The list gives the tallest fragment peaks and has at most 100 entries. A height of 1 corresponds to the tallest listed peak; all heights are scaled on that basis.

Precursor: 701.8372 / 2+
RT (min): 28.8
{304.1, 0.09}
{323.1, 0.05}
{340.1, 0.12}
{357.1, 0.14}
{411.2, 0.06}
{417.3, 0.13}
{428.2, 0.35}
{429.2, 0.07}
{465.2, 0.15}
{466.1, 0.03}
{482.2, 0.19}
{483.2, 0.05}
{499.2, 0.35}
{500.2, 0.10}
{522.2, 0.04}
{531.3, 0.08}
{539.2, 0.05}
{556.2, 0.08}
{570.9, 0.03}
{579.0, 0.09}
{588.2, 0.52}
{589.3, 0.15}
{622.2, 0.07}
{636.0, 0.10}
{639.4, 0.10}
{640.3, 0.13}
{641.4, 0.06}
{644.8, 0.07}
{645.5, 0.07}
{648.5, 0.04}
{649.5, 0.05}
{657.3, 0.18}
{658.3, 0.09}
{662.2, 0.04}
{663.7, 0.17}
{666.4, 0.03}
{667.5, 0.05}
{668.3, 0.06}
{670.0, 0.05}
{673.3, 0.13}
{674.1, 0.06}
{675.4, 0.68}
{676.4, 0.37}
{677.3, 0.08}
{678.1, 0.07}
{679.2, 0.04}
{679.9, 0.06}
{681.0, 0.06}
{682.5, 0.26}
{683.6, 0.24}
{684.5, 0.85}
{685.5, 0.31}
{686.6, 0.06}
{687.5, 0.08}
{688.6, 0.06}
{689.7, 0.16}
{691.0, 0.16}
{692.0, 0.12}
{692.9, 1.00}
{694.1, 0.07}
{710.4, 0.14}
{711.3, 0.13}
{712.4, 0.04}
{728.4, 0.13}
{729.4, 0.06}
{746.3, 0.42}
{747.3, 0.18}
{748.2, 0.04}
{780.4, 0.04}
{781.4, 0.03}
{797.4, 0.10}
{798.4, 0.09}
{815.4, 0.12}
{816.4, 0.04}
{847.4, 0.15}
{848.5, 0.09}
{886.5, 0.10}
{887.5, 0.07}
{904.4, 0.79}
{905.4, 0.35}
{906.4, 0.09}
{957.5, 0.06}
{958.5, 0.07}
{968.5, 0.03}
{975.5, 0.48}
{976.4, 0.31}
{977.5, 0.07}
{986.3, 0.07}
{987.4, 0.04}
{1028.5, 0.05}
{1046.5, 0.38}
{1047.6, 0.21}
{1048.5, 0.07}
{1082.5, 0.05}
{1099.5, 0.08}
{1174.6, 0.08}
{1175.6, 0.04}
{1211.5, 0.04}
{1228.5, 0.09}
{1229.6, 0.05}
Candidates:
  NNQAAGTASGNLER 0.99
Elemental formula: C54H91N21O23
Precursor mass error: +0.1 ppm
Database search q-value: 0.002
Protein match: Mid-cell-anchored protein Z (mapZ, A0A0H1UCY4)
Protein positions: 390-403
Taxon: Streptococcus agalactiae
Order taken from the database: none
Fragment ions: y2 304.1 | b3-NH3 340.1 | b3 357.1 | b4-NH3 411.2 | y3 417.3 | b4 428.2 | b4 13C 429.2 | b5-NH3 482.2 | b5-NH3 13C 483.2 | b5 499.2 | b5 13C 500.2 | y4 531.3 | b6-NH3 539.2 | b6 556.2 | y5 588.2 | y5 13C 589.3 | b7-NH3 640.3 | b7-NH3 13C 641.4 | y13++ 644.8 | b7 657.3 | y6 675.4 | y6 13C 676.4 | precursor-H2O++ 692.9 | b8-H2O 710.4 | b8 or y7-H2O 728.4 | y7 746.3 | y7 13C 747.3 | b9-H2O 797.4 | b9 815.4 | b9 13C 816.4 | y8 847.4 | y8 13C 848.5 | y9 904.4 | y9 13C 905.4 | y10-H2O 957.5 | y10 975.5 | y10 13C 976.4 | b11 986.3 | b11 13C 987.4 | y11-H2O 1028.5 | y11 1046.5 | y11 13C 1047.6 | b12-NH3 1082.5 | b12 1099.5 | y12 1174.6 | y12 13C 1175.6 | b13-NH3 1211.5 | b13 1228.5 | b13 13C 1229.6

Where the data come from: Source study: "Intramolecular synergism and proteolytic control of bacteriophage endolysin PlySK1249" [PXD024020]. Species listed for the study: Streptococcus agalactiae FSL S3-026 and Streptococcus dysgalactiae subsp. equisimilis SK1249. The peptides result from digestion with trypsin. Low-resolution MS/MS; allow 0.5 m/z on fragment masses.